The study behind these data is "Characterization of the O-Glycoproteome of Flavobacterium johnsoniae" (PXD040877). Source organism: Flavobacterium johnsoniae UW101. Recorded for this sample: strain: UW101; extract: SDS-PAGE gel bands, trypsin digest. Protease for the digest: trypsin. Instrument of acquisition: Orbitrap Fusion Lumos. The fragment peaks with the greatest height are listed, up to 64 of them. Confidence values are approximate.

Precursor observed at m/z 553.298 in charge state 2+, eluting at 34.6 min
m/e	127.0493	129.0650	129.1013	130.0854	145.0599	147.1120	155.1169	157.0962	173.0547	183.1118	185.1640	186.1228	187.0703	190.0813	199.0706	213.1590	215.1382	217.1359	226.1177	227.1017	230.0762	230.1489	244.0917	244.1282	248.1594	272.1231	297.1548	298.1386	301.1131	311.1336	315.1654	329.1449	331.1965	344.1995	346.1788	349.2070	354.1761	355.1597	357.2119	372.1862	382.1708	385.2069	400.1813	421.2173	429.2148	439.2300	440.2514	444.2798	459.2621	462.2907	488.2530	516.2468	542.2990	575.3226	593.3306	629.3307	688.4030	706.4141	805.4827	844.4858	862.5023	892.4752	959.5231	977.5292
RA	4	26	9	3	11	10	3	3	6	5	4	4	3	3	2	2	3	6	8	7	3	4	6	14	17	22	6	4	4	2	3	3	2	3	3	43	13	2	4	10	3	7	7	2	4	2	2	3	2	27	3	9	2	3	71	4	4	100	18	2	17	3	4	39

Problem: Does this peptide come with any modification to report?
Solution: Yes, the peptide bears deamidation on N3.

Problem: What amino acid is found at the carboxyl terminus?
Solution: Lysine (K)

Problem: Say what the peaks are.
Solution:
- 706.4141: y(6)
- 593.3306: y(5)
- 349.2070: y(3)
- 977.5292: y(9)
- 462.2907: y(4)
- 129.0650: b(2)
- 272.1231: internal N[Deamidated]GV
- 805.4827: y(7)
- 862.5023: y(8)
- 248.1594: y(2)
- 145.0599: internal N[Deamidated]G-CO
- 147.1120: y(1)
- 372.1862: a(5)
- 129.1013: y(1)-H2O
- 400.1813: b(5)
- 385.2069: internal N[Deamidated]GVI
- 173.0547: internal N[Deamidated]G
- 244.0917: b(3)
- 230.1489: y(2)-H2O
- 301.1131: b(4)
- 185.1640: internal VI-CO
- 959.5231: y(9)-H2O
- 688.4030: y(6)-H2O
- 346.1788: internal MIT
- 157.0962: internal GV
- 130.0854: y(1)-NH3
- 382.1708: b(5)-H2O
- 344.1995: internal VIM
- 444.2798: y(4)-H2O
- 215.1382: internal IT
- 575.3226: y(5)-H2O
- 187.0703: internal AN[Deamidated]
- 213.1590: internal VI
- 331.1965: y(3)-H2O
- 459.2621: internal IMIT
- 844.4858: y(8)-H2O

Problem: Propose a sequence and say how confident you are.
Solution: GAN[Deamidated]GVIMITTK (0.99)

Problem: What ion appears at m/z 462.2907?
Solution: Ion y(4) is the peak at m/z 462.2907: the last 4 residues (ITTK), charge 1+.